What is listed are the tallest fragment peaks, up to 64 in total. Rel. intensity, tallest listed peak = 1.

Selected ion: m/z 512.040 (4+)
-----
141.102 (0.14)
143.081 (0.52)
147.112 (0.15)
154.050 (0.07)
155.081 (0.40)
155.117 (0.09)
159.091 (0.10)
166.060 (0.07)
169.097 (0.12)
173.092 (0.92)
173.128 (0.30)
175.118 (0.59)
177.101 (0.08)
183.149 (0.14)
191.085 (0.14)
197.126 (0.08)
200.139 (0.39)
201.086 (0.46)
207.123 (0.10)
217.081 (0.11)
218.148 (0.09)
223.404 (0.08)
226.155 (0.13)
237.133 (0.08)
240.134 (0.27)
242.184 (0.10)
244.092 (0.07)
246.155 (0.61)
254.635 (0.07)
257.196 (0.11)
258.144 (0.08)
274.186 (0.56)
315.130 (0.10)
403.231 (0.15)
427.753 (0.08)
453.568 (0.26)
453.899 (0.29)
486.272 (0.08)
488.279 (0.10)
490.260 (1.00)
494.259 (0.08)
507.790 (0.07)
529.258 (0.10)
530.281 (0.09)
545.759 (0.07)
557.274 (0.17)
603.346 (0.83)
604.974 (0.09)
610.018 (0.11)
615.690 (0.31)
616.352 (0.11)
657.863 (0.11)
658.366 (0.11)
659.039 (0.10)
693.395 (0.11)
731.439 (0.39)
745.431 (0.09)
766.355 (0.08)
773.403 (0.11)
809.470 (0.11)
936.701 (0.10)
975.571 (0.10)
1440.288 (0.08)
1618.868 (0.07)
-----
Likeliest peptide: AENLKKEKEMLKLSEVR (prob. 0.99)
Molecular formula: C88H157N25O28S
Monoisotopic mass: 2044.1351 Da
Bond coverage: 11 of 16
Source protein: Nucleoprotein TPR (TPR, P12270)
Taxon: Homo sapiens
Precursor neutral mass: 2044.131 Da
Residues the ladder does not order: A1-E2, K6-E9, M10-L11
Identified fragments: 173.092 -> a2 | 175.118 -> y1 | 201.086 -> b2 | 217.081 -> internal-SE | 240.134 -> internal-KE-18 | 242.184 -> internal-LK | 244.092 -> internal-EN | 257.196 -> internal-KK | 258.144 -> internal-KE | 274.186 -> y2 | 315.130 -> b3 | 403.231 -> y3 | 488.279 -> y8(2+) | 490.260 -> y4 | 507.790 -> prec-17(4+) | 603.346 -> y5 | 615.690 -> y15(3+) | 657.863 -> b11(2+) | 658.366 -> b11(2+) M+1 | 731.439 -> y6 | 745.431 -> y12(2+) | 809.470 -> y13(2+) | 975.571 -> y8

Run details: Organism of origin: Homo sapiens. The sample: clinical group: rheumatoid arthritis; material: CD14+ monocytes; method: LC-MS/MS Q Exactive. Protease used: trypsin. Dissociation method: HCD.